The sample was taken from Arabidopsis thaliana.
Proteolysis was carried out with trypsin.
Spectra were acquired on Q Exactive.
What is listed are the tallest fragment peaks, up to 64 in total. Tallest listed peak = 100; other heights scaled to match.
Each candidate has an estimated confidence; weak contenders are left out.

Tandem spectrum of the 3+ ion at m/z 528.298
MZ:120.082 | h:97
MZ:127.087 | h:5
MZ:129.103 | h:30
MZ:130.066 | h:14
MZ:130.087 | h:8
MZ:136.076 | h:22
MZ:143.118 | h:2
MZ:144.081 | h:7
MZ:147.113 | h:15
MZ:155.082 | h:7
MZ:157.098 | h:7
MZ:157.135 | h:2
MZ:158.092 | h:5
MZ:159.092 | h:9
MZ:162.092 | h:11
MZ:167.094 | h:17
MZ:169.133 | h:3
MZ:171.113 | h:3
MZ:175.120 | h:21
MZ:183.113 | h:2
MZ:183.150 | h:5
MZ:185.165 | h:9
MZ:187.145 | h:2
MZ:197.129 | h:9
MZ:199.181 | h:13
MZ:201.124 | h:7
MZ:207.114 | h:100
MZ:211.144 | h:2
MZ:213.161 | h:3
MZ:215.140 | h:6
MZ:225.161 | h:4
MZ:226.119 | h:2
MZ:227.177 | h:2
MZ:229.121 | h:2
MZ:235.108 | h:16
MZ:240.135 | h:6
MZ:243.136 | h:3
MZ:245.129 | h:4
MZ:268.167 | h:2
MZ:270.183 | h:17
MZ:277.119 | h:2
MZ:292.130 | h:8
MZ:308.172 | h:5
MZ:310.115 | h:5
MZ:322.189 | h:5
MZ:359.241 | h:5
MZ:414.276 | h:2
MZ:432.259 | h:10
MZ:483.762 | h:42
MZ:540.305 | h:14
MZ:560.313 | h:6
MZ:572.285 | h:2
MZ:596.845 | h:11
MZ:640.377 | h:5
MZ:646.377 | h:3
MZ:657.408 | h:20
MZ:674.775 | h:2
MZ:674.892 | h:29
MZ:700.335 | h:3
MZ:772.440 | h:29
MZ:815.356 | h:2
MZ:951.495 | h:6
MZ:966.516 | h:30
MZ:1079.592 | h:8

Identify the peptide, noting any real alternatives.
SFGVLIH[Carbamidomethyl]DQGIALR
Chance of being right: 90%

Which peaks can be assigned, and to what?
immonium F 120.08
internal-GV-CO 129.10
internal-GI-CO 143.12
internal-GV 157.10
y1-NH3 158.09
internal-GI 171.11
y1 175.12
internal-VL-CO 185.17
internal-LI-CO 199.18
a2 207.11
internal-VL 213.16
internal-LI 227.18
b2 235.11
internal-GVL 270.18
b3 292.13
internal-IH[Carbamidomethyl] 308.17
internal-H[Carbamidomethyl]D 310.12
y3 359.24
y8++ 483.76
y9++ 540.31
y10++ 596.85
y6-NH3 640.38
y11++ 646.38
y6 657.41
y12++ 674.89
y7 772.44
y8 966.52
y9 1079.59

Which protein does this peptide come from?
2-Cys peroxiredoxin BAS1, chloroplastic (BAS1, Q96291), residues 182 to 195.